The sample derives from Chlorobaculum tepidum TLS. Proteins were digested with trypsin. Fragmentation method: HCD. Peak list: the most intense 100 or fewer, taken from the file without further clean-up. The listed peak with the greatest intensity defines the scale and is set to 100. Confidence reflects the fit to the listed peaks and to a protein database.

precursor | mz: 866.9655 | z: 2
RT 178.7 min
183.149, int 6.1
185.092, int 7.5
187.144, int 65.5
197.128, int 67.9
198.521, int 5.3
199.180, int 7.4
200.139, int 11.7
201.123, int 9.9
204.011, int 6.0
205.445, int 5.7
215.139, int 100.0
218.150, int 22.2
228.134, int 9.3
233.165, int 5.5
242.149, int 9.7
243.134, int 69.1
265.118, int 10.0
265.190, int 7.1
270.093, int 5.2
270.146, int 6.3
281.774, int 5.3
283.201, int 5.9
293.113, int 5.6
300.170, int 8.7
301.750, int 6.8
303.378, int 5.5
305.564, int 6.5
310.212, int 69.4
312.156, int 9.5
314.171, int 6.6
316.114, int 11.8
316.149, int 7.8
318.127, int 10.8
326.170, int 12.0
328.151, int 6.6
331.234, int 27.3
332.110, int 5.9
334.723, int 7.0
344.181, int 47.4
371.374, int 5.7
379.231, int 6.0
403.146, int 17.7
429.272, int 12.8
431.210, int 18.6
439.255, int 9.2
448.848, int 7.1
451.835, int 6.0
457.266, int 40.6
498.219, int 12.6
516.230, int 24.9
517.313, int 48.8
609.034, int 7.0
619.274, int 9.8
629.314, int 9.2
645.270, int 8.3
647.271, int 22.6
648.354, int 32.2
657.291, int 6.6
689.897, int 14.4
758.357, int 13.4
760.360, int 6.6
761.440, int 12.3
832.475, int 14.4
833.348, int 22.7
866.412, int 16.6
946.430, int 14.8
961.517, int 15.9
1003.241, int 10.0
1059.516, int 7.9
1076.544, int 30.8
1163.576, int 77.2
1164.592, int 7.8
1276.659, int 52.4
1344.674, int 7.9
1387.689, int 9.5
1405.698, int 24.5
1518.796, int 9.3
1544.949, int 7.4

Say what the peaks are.
a2 187.144 | b2-H2O 197.128 | y2-H2O 200.139 | y2-NH3 201.123 | b2 215.139 | y2 218.150 | int LE 243.134 | int WL 300.170 | b3-H2O 310.212 | int EAL 314.171 | int DEA 316.114 | int ISD 316.149 | int MW 318.127 | int TLE-H2O 326.170 | y3 331.234 | int SDE 332.110 | int TLE 344.181 | int SDEA 403.146 | a4 429.272 | int LMW 431.210 | b4-H2O 439.255 | b4 457.266 | y4 517.313 | y5 648.354 | y6 761.440 | y7 832.475 | y8 961.517 | y9-NH3 1059.516 | y9 1076.544 | y10 1163.576 | y11 1276.659 | y12-H2O 1387.689 | y12 1405.698 | y13 1518.796

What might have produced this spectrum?
ITLEISDEALMWLAK - almost certain

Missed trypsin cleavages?
None present.

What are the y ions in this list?
y2, y3, y4, y5, y6, y7, y8, y9, y10, y11, y12 and y13.

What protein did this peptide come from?
Probable chaperone protein ClpB 1 (clpB1, Q8KG79), residues 371 to 385.

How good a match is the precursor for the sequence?
m/z (calc) = 866.9631; error = +2.7 ppm.